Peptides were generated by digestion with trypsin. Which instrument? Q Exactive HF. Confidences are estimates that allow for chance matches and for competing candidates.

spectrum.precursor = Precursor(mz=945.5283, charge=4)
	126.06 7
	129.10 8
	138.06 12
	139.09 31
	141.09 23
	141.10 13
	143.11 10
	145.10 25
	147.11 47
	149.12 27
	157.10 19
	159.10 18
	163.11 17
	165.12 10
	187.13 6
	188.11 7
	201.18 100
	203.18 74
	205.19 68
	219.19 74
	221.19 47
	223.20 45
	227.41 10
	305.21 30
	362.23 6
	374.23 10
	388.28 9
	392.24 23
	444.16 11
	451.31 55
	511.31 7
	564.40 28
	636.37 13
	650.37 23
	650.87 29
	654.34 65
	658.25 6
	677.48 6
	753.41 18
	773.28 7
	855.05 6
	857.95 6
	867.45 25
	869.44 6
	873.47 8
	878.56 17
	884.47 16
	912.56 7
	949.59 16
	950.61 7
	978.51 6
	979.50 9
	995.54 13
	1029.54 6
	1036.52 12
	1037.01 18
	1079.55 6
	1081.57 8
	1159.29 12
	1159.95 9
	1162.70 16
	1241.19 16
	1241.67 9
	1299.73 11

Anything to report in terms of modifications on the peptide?
Yes, it has an iTRAQ 8-plex tag on the N-terminus, an iTRAQ 8-plex tag on K6, carbamidomethylation on C9, an iTRAQ 8-plex tag on K15 and an iTRAQ 8-plex tag on K25.

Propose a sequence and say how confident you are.
(itraq8)-SFDVNK(itraq8)PGC(cam)EVDDLK(itraq8)GGVAGGSILK(itraq8) (prob. 0.98)

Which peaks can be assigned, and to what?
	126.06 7 ?
	129.10 8 ?
	138.06 12 ?
	139.09 31 ?
	141.09 23 ?
	141.10 13 ?
	143.11 10 ?
	145.10 25 ?
	147.11 47 ?
	149.12 27 ?
	157.10 19 ?
	159.10 18 ?
	163.11 17 ?
	165.12 10 ?
	187.13 6 ?
	188.11 7 ?
	201.18 100 ?
	203.18 74 ?
	205.19 68 ?
	219.19 74 ?
	221.19 47 ?
	223.20 45 ?
	227.41 10 ?
	305.21 30 tag ion
	362.23 6 ?
	374.23 10 ?
	388.28 9 ?
	392.24 23 b1
	444.16 11 ?
	451.31 55 y1
	511.31 7 a2
	564.40 28 y2
	636.37 13 ?
	650.37 23 b6^2
	650.87 29 b6^2 isotope
	654.34 65 b3
	658.25 6 int PGC(cam)EVD
	677.48 6 y3
	753.41 18 b4
	773.28 7 ?
	855.05 6 ?
	857.95 6 ?
	867.45 25 b5
	869.44 6 ?
	873.47 8 ?
	878.56 17 y6
	884.47 16 ?
	912.56 7 ?
	949.59 16 y7
	950.61 7 ?
	978.51 6 ?
	979.50 9 ?
	995.54 13 ?
	1029.54 6 ?
	1036.52 12 b13^2
	1037.01 18 ?
	1079.55 6 ?
	1081.57 8 ?
	1159.29 12 ?
	1159.95 9 ?
	1162.70 16 y10
	1241.19 16 ?
	1241.67 9 ?
	1299.73 11 b6

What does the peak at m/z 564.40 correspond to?
The ion observed at m/z 564.40 is y2. It represents the last 2 residues (LK), charge 1+.

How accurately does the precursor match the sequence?
The m/z should be 945.5325 in theory, so the error is -4.5 ppm.

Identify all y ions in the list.
y1, y2, y3, y6, y7 and y10.